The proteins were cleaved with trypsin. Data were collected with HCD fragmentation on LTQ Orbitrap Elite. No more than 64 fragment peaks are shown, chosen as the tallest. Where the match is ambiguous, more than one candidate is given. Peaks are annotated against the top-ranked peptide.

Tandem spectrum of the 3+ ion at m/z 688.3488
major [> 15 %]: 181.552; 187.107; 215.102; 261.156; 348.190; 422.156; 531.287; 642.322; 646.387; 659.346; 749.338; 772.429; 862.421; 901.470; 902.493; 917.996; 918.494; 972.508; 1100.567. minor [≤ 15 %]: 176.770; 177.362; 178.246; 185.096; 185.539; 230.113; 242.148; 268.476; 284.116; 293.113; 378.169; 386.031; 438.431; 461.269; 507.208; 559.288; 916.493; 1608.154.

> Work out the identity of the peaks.
ion	m/z
a2+	187.107
y5+	531.287
y6+	659.346
y7+	772.429
b6+	749.338
y9+	972.508
y8+	901.470
y6-NH3+	642.322
b2+	215.102
b7+	862.421
y2+	261.156
internal YEE	422.156
y10+	1100.567
b3+	378.169
b4+	507.208
internal IQ	242.148
internal YE	293.113
internal TQ	230.113

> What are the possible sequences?
1. DVYEELLTQAEIQGNVNK, probability 99%

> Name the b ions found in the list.
b2, b3, b4, b6 and b7.

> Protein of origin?
Ras GTPase-activating-like protein IQGAP1 (Iqgap1, Q9JKF1), residues 285 to 302 (not unique: other genes encoding it, 1).